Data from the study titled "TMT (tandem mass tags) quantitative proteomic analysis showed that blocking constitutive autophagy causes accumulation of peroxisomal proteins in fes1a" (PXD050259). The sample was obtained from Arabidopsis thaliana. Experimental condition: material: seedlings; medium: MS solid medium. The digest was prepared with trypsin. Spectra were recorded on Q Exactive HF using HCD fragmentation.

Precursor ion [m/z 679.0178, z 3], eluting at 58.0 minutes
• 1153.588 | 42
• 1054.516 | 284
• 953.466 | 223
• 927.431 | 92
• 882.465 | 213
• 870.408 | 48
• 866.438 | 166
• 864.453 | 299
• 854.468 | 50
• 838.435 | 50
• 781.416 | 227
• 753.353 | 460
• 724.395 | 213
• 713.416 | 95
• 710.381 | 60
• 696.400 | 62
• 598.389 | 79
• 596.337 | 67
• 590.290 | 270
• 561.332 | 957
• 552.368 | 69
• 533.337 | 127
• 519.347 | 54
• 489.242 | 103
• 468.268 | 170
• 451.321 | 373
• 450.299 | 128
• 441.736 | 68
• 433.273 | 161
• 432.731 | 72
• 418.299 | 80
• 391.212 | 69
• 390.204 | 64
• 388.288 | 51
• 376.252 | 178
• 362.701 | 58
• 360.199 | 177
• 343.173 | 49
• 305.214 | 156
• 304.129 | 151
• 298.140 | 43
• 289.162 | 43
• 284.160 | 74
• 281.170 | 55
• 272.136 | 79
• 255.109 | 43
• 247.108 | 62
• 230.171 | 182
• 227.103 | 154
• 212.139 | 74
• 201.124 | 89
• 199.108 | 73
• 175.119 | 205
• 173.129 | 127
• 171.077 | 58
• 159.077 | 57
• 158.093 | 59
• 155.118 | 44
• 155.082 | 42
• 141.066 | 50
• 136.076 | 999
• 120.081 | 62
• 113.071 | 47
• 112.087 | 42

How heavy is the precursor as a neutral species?
2034.032 Da, the result of (m/z minus 1.00728) times 3.

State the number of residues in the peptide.
16 residues in total.

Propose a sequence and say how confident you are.
(+304.21)-AGQYGTVTSLYTEANR - 0.99

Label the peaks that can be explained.
175.119: y1 +R, 289.162: y2 +N, 360.199: y3 +A, 489.242: y4 +E, 590.290: y5 +T, 753.353: y6 +Y, 866.438: y7 +L, 953.466: y8 +S, 1054.516: y9 +T, 1153.588: y10 +V, 376.252: b1 +(+304.21)-A, 433.273: b2 +G, 561.332: b3 +Q, 724.395: b4 +Y, 781.416: b5 +G, 882.465: b6 +T, 158.093: y1-NH3, 272.136: y2-NH3, 343.173: y3-NH3, 864.453: b6-H2O, 533.337: a3, 696.400: a4, 854.468: a6, 141.066: int. GT-H2O, 159.077: int. GT, 173.129: int. TV-CO, 201.124: int. TV, 112.087: immonium R-NH3, 136.076: immonium Y, 305.214: intact tag

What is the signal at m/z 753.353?
mz=753.353; ion=y6; description=the last 6 residues (YTEANR), charge 1+

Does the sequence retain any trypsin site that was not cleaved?
Zero missed sites.